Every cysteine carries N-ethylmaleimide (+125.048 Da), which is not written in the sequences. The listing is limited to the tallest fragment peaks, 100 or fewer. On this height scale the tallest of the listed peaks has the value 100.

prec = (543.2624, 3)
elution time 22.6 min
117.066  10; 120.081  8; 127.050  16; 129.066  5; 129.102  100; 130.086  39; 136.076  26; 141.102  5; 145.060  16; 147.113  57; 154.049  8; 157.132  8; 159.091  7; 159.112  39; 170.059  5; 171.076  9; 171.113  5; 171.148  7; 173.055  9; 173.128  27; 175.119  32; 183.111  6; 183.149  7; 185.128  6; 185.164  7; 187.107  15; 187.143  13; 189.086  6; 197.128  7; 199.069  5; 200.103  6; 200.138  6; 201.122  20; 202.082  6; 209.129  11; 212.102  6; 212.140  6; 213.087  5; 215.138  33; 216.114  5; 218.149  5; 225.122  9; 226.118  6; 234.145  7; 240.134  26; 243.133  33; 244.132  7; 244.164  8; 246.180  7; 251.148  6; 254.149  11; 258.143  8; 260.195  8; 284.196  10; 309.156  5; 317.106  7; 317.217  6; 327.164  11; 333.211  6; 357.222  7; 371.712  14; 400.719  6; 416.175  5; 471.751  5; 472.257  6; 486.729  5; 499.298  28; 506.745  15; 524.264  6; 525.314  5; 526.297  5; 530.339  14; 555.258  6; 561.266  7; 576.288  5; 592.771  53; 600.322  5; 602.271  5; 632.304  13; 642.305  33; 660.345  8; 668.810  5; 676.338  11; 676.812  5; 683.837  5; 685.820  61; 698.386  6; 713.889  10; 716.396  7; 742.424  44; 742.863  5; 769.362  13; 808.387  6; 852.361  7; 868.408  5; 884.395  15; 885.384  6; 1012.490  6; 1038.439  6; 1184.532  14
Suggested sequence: GSLSVGDKDHACSVK
Assignment confidence: very high, 99%
Chemical formula: C67H110N20O25S
Monoisotopic mass: 1626.7672 Da
Matched intensity: 42%
Bonds covered: 12 of 14
Measured neutral mass: 1626.765 Da
Fragment matches: y1-H2O (129.102), y12++ (685.820), y1 (147.113), y10++ (592.771), y1-NH3 (130.086), y11++ (642.305), b3-H2O (240.134), b2-H2O (127.050), b2 (145.060), y8++ (506.745), y7 (884.395), y10 (1184.532), y5 (632.304), y6 (769.362), b4-H2O (327.164), a2 (117.066), b3 (258.143), y4 (561.266), y2 (246.180), y8 (1012.490), y3 (333.211), y9-H2O++ (555.258), y12-H2O++ (676.812), int. GDKD (416.175)

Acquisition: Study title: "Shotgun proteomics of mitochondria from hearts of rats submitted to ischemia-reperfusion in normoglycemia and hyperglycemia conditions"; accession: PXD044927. Species of origin: Rattus norvegicus. Conditions of this sample: material: cardiac mitochondria; treatment: ex vivo ischemia-reperfusion; medium: hyperglycemic Krebs-Henseleit buffer. Proteins were digested with trypsin. The instrument was Q Exactive HF.